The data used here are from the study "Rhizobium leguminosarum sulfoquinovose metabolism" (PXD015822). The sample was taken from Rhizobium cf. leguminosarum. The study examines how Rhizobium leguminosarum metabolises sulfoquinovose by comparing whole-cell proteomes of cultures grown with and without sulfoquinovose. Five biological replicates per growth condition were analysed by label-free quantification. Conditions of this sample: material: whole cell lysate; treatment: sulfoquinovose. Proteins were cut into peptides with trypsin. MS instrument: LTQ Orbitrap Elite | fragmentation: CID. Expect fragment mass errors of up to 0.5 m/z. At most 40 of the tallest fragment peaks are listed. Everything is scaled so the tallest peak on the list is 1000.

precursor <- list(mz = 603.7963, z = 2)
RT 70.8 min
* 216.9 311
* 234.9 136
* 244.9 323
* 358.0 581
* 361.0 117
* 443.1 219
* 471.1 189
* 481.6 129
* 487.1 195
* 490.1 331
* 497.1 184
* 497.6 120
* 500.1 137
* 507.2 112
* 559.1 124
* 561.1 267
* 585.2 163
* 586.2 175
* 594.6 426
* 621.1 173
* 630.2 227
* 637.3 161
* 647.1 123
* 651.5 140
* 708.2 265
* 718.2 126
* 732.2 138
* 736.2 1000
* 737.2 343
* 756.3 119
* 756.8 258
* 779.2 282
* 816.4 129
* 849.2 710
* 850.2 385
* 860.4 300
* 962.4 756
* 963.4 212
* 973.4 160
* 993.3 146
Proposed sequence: MLLIDMEEGR - high
Modifications: none | Precursor mass error: -0.3 ppm | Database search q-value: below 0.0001 | Precursor neutral mass: 1205.578 Da
Explained peaks: 361.0 y3; 490.1 y4; 621.1 y5; 736.2 y6; 849.2 y7; 962.4 y8; 481.6 y8^2+; 244.9 b2; 358.0 b3; 471.1 b4; 586.2 b5; 216.9 a2; 443.1 a4; 594.6 parent-18^2+; 737.2 y6 iso1; 850.2 y7 iso1; 963.4 y8 iso1